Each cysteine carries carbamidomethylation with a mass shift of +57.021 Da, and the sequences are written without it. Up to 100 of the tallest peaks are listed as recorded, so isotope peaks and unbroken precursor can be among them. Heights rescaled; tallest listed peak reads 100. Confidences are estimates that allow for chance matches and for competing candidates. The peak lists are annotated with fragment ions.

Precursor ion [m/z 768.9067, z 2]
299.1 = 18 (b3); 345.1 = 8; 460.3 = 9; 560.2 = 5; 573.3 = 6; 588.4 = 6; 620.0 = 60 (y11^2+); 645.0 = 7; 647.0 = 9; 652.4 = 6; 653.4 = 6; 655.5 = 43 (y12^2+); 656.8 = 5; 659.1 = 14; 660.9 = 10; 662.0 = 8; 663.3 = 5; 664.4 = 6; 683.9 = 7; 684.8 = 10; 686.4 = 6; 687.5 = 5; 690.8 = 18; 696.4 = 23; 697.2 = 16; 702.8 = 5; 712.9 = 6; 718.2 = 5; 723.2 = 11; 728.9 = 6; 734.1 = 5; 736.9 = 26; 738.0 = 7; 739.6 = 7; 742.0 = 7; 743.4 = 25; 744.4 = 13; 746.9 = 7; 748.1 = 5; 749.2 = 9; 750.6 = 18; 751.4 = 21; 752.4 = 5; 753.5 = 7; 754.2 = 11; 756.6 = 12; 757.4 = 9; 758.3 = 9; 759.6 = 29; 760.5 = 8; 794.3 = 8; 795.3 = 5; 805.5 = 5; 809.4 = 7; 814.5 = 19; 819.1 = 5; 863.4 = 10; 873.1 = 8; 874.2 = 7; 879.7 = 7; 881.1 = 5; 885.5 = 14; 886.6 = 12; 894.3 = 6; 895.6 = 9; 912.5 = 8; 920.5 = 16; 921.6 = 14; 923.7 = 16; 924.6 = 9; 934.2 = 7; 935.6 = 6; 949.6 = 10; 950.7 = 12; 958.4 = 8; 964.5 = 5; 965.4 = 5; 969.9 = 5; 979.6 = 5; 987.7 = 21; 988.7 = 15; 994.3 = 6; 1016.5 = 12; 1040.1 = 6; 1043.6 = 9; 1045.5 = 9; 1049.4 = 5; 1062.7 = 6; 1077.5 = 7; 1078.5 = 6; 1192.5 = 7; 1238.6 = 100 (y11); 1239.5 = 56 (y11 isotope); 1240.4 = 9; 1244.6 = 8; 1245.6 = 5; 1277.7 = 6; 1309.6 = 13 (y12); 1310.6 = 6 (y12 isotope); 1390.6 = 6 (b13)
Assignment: NLAPVYDQVATAFK
Match confidence: 0.90
Competing matches: n/a
PTMs: none; Mass error: +0.3 ppm; Share of listed intensity explained: 26%; Backbone bonds with an ion: 3 of 13; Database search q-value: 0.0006; Protein match: protein disulfide-isomerase (KP509_12G069100, A0A8T2TLX0); Location: 177-190; Protein's organism: Ceratopteris richardii; Observed mass: 1535.799 Da; Order taken from the database: N1-L2, P4-F13

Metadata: Taxon: Ceratopteris richardii. Sample conditions: run type: fraction series; material: frond extract; extract: native extract, size exclusion chromatography. The proteins had been digested by trypsin. MS used: Orbitrap Fusion. MS2 resolution: low (0.5 m/z tolerance).